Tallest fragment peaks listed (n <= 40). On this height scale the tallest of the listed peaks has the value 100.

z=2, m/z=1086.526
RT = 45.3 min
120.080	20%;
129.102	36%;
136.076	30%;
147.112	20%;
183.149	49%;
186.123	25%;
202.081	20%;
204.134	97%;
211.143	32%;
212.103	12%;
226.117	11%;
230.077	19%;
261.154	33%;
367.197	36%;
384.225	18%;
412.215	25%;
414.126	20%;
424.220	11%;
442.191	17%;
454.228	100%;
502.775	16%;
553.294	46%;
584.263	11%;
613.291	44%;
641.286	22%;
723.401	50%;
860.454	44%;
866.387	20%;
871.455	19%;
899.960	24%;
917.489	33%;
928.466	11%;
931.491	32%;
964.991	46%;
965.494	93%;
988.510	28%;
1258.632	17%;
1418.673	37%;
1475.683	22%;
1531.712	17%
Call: GD[+57.0215]SGGPLLC[+57.0215]NNVAHGIVSYGK
Posterior probability: 55%
Could also be: [+57.0215]-GDSGGPLLC[+57.0215]NNVAHGIVSYGK (prob. 15%); none of these (prob. 30%)
Too few site-determining ions to place the modification firmly.
Precursor neutral mass: 2171.037 Da
Ion assignments under the best match:
- 454.228: y4
- 204.134: y2
- 723.401: y7
- 183.149: internal-PL-CO
- 553.294: y5
- 613.291: a7
- 860.454: y8
- 1418.673: y13
- 367.197: y3
- 129.102: y1-H2O
- 211.143: internal-PL
- 931.491: y9
- 136.076: imm. Y
- 186.123: y2-H2O
- 899.960: y17 2+
- 641.286: b7
- 202.081: a2
- 147.112: y1
- 230.077: b2
- 871.455: y16 2+
- 1258.632: y12
- 212.103: internal-GGP
- 928.466: y18 2+

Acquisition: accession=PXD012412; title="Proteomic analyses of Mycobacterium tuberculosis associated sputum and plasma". Organisms in this study: Mycobacterium tuberculosis and Homo sapiens. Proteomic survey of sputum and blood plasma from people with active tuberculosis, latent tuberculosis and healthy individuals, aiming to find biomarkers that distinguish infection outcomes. Sample details: extract: FASP tryptic digest. Proteins were digested with trypsin. These are HCD spectra acquired on Q Exactive.